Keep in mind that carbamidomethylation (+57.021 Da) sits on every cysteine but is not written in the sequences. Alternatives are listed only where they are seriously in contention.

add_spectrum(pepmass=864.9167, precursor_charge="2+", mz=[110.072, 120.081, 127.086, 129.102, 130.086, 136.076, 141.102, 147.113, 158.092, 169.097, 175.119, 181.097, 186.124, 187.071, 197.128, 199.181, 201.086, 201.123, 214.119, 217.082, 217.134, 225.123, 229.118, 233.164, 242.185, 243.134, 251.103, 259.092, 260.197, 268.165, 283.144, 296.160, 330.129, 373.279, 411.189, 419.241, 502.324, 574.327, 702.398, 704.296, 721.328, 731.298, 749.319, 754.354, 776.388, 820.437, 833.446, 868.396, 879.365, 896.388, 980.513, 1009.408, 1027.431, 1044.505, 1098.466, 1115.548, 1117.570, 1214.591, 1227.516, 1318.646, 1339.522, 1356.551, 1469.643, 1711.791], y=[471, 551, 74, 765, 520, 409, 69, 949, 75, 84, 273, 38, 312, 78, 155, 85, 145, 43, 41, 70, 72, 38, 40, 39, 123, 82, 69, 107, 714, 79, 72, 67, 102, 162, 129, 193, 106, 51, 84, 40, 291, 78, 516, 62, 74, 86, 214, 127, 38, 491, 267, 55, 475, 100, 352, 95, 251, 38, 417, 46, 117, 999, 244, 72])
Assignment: (-17.03)-QLADSNHFMAEEILK, high, 99%
Calculated monoisotopic mass: 1727.8189 Da
Matched intensity: 79%
Bond coverage: 12 of 14
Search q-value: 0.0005
Measured neutral mass: 1727.819 Da
Residues the ladder does not order: Q1-L2, S5-N6
Matched peaks: 110.072 imm(H), 120.081 imm(F), 129.102 y(1)-H2O, 130.086 y(1)-NH3, 147.113 y(1), 187.071 internal AD, 197.128 a(2), 201.086 internal AE, 225.123 b(2), 242.185 y(2)-H2O, 243.134 internal EI, 259.092 internal EE, 260.197 y(2), 268.165 a(3), 296.160 b(3), 330.129 internal AEE, 373.279 y(3), 411.189 b(4), 502.324 y(4), 702.398 y(6), 721.328 a(7), 749.319 b(7), 833.446 y(7), 868.396 a(8), 879.365 b(8)-NH3, 896.388 b(8), 980.513 y(8), 1009.408 b(9)-H2O, 1027.431 b(9), 1098.466 b(10), 1117.570 y(9), 1214.591 y(10)-NH3, 1227.516 b(11), 1318.646 y(11), 1339.522 b(12)-NH3, 1356.551 b(12), 1469.643 b(13)

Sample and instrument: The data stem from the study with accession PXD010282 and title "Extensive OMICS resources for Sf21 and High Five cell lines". Species listed for the study: Spodoptera frugiperda and Trichoplusia ni. Sample details: strain: Sf21; material: cells; extract: tryptic peptides, high pH reversed-phase prefractionated; method: MaxQuant Andromeda peak list, HCD FTMS. The proteins had been digested by trypsin. Where isotope peaks gave a fragment's charge, it was converted to its singly charged m/z.